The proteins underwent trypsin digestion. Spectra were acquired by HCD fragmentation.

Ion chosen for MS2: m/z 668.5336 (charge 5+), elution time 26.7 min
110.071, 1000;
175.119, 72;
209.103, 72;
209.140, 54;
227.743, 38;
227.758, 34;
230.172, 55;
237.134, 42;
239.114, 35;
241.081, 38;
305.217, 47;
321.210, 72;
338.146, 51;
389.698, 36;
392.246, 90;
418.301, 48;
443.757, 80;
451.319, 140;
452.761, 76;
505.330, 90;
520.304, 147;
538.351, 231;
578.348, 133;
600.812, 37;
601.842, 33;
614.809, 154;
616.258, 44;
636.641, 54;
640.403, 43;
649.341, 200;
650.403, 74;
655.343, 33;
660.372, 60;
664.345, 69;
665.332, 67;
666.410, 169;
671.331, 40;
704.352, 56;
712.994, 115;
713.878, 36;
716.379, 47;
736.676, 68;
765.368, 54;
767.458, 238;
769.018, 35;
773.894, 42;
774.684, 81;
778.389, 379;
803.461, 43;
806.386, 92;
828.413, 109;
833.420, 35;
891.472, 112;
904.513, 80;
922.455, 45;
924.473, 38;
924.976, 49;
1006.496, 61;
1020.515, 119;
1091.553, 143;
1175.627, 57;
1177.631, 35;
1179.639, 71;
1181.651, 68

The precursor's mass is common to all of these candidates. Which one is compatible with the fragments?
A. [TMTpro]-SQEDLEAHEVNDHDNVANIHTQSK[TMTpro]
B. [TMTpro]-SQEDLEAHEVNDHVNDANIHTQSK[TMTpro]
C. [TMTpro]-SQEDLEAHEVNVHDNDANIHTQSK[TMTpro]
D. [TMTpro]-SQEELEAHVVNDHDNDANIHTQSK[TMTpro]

Best fit: D
Ion matches (b and y): 15 for A, 17 for B, 19 for C and 27 for D.

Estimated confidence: 99%
Fragment assignments:
* 451.319 = y1
* 538.351 = y2
* 666.410 = y3
* 767.458 = y4
* 904.513 = y5
* 452.761 = y5^2
* 601.842 = y8^2
* 716.379 = y10^2
* 773.894 = y11^2
* 1006.496 = y15^2
* 671.331 = y15^3
* 704.352 = y16^3
* 392.246 = b1
* 520.304 = b2
* 649.341 = b3
* 778.389 = b4
* 891.472 = b5
* 1020.515 = b6
* 1091.553 = b7
* 614.809 = b8^2
* 664.345 = b9^2
* 713.878 = b10^2
* 828.413 = b12^2
* 636.641 = b14^3
* 712.994 = b16^3
* 736.676 = b17^3
* 774.684 = b18^3
* 443.757 = y5-H2O^2
* 833.420 = y12-H2O^2
* 655.343 = b9-H2O^2
* 209.103 = internal-AH
* 209.140 = internal-HV-CO
* 237.134 = internal-HV
* 239.114 = internal-HT
* 338.146 = internal-EAH
* 110.071 = immonium H
* 305.217 = intact tag